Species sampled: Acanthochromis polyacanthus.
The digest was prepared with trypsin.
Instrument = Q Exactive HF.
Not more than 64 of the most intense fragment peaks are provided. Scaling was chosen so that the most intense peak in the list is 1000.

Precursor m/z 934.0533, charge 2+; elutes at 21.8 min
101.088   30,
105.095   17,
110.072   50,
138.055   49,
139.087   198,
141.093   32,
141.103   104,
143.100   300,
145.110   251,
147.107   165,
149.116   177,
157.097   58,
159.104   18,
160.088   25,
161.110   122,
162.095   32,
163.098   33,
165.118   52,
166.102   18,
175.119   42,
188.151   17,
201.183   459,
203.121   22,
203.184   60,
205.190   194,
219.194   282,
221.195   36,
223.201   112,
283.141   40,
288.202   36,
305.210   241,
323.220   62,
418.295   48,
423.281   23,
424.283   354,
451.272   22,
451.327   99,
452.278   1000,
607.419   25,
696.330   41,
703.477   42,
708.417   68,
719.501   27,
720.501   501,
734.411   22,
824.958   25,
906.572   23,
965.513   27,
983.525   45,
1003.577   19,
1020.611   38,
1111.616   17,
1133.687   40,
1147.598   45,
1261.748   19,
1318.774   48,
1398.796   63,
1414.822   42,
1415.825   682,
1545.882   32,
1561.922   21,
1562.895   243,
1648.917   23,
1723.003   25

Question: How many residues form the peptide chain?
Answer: The peptide has 11 residues.

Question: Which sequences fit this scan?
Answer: [+304.2054]-FPGQLNADLRK[+304.2054]
Reliability: 99%

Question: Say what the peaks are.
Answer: y2 (607.419), y3 (720.501), y5 (906.572), y6 (1020.611), y7 (1133.687), y8 (1261.748), y9 (1318.774), y10 (1415.825), y10(2+) (708.417), b1 (452.278), b4 (734.411), b8 (1147.598), y3-NH3 (703.477), y6-NH3 (1003.577), a1 (424.283), int(PGQ) (283.141), cleaved tag (305.210)

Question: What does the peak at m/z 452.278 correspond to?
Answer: That peak, m/z 452.278, is b1: the first residue (F), charge 1+.

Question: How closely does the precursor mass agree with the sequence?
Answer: The deviation from the calculated m/z of 934.0541 is -0.9 ppm.